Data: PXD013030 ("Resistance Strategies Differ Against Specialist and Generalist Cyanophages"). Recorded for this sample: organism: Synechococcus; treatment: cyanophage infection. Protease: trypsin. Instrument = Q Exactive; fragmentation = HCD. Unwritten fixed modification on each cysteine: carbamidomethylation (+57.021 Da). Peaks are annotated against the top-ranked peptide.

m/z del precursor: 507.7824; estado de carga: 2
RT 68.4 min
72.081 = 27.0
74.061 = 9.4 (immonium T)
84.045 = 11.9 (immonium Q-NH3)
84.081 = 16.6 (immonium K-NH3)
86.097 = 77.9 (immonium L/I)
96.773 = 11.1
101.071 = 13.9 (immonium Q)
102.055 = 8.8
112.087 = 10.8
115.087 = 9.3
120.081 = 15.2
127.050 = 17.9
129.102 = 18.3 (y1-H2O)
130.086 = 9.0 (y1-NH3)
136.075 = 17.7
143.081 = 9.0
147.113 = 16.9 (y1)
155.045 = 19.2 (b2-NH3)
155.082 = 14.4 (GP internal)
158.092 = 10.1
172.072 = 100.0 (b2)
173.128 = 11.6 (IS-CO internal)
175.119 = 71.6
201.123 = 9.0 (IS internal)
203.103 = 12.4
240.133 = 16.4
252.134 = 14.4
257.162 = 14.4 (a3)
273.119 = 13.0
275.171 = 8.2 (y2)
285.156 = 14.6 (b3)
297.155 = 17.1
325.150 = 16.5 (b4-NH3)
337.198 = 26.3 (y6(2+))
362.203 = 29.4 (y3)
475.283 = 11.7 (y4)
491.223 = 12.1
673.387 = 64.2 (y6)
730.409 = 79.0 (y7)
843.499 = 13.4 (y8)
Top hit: GNLGPTISQK
Estimated confidence: almost certain
Other candidates: n/a
Elemental formula: C43H75N13O15 | Monoisotopic mass: 1013.5506 Da | Mass error: -0.3 ppm | Explained intensity: 67% | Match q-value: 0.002